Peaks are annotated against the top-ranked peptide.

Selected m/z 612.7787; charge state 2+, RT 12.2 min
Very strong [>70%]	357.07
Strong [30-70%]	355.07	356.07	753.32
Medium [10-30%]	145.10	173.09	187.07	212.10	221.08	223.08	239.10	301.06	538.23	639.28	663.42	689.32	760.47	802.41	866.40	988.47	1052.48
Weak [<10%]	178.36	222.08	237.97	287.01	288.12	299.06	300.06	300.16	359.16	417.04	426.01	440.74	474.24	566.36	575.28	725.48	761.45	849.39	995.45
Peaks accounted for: 145.10: a(2) | 173.09: b(2) | 212.10: b(3)-H2O | 288.12: int(TGE) | 300.16: int(GEL) | 359.16: b(4) | 538.23: y(4) | 575.28: y(5)-CH4SO | 639.28: y(5) | 689.32: y(6)-CH4SO | 753.32: y(6) | 849.39: y(7)-NH3 | 866.40: y(7) | 988.47: y(9)-CH4SO | 995.45: y(8) | 1052.48: y(9)
Assignment: ATGELNTSM(ox)ER 0.99
Chemical formula: C47H81N15O21S
Error: -1.9 ppm
Explained intensity: 37%
Bonds covered: 6 of 10
Protein: Flagellin A (flaA, P0C6C3)
Precursor neutral mass: 1223.543 Da

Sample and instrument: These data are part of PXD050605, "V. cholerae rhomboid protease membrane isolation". Sample origin: Vibrio cholerae O1 biovar El Tor str. N16961. The sample: strain: N16961; material: membrane fraction; fraction: gel band 10. Protein digestion was performed with trypsin. Measurements were performed with Orbitrap Fusion Lumos as the instrument.